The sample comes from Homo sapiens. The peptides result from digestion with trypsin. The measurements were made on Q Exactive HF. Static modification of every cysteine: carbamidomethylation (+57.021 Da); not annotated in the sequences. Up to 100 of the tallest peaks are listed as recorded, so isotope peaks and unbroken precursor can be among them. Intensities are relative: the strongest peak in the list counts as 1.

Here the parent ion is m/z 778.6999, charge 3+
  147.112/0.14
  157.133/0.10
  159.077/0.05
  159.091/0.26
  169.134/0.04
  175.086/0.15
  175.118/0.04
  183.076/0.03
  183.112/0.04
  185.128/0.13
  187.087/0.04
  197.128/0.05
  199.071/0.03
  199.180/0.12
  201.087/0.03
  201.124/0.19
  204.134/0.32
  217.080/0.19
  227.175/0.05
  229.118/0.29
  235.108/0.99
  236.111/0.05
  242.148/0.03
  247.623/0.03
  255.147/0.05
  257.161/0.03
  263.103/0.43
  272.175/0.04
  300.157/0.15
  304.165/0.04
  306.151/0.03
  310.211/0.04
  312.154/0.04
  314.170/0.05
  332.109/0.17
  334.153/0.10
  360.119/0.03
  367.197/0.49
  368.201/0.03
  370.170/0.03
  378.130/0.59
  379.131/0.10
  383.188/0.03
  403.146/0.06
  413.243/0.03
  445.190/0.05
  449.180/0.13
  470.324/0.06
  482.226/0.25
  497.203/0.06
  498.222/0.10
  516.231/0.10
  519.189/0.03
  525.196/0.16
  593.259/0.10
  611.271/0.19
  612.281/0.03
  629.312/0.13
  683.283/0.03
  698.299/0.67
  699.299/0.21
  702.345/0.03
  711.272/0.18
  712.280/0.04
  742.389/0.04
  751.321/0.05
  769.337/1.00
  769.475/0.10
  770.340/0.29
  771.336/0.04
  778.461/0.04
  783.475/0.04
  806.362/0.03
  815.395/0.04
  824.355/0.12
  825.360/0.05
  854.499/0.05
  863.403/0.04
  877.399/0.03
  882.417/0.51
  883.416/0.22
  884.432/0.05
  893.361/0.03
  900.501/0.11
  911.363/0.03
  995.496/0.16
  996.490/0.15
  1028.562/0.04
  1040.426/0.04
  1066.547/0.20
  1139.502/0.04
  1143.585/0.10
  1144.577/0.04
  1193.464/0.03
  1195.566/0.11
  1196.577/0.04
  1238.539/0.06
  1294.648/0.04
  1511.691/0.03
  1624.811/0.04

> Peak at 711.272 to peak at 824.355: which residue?
A residue mass of 113.084, that of leucine or isoleucine (L/I), matches the observed gap of 113.083.

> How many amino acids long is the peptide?
Peptide length = 20 residues.

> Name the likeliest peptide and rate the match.
  DFDFWLSEVEALLASEDYGK, secure

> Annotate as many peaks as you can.
147.112 y1; 157.133 internal-AL-CO; 159.077 internal-AS; 159.091 imm(W); 183.076 internal-EA-H2O; 183.112 internal-LS-H2O; 185.128 internal-AL; 199.071 internal-SE-H2O; 199.180 internal-LL-CO; 201.087 internal-EA; 201.124 internal-LS; 204.134 y2; 217.080 internal-SE; 227.175 internal-LL; 229.118 internal-EV; 235.108 a2; 236.111 a2 iso1; 263.103 b2; 300.157 internal-VEA; 314.170 internal-EAL; 332.109 internal-SED; 334.153 internal-FW; 360.119 b3-H2O; 367.197 y3; 368.201 y3 iso1; 378.130 b3; 379.131 b3 iso1; 403.146 internal-ASED; 445.190 internal-SEVE; 449.180 internal-DFW; 482.226 y4; 497.203 a4; 525.196 b4; 593.259 y5-H2O; 611.271 y5; 683.283 a5; 698.299 y6; 699.299 y6 iso1; 711.272 b5; 712.280 b5 iso1; 751.321 y7-H2O; 769.337 y7; 770.340 y7 iso1; 806.362 b6-H2O; 824.355 b6; 825.360 b6 iso1; 882.417 y8; 883.416 y8 iso1; 995.496 y9; 1040.426 b8; 1066.547 y10; 1139.502 b9; 1195.566 y11; 1196.577 y11 iso1; 1294.648 y12